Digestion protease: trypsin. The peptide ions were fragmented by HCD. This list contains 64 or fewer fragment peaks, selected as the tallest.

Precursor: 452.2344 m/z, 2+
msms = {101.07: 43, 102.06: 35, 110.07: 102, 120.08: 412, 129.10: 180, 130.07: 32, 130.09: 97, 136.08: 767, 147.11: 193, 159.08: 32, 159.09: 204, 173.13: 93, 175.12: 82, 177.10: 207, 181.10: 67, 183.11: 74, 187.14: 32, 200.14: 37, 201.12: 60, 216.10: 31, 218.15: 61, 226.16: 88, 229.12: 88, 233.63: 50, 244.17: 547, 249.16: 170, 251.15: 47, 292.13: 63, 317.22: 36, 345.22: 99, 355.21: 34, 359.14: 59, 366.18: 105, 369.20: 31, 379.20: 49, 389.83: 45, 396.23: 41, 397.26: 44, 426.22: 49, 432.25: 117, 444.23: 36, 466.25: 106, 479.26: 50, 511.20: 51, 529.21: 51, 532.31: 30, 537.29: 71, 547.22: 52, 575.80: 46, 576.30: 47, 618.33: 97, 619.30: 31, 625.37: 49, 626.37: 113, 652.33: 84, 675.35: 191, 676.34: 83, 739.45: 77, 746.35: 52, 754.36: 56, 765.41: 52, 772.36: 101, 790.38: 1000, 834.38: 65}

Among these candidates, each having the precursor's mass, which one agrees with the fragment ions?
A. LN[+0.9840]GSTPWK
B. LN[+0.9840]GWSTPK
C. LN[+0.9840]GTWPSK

B, sequence LN[+0.9840]GWSTPK. Matched b and y ion counts: 5 for A, 8 for B and 5 for C.

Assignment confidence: 0.99
Matched peaks: 129.10 = y(1)-H2O | 130.09 = y(1)-NH3 | 147.11 = y(1) | 159.09 = immonium W | 201.12 = a(2) | 226.16 = y(2)-H2O | 229.12 = b(2) | 244.17 = y(2) | 345.22 = y(3) | 359.14 = int(N[+0.9840]GW) | 432.25 = y(4) | 618.33 = y(5) | 675.35 = y(6) | 772.36 = y(7)-H2O | 790.38 = y(7)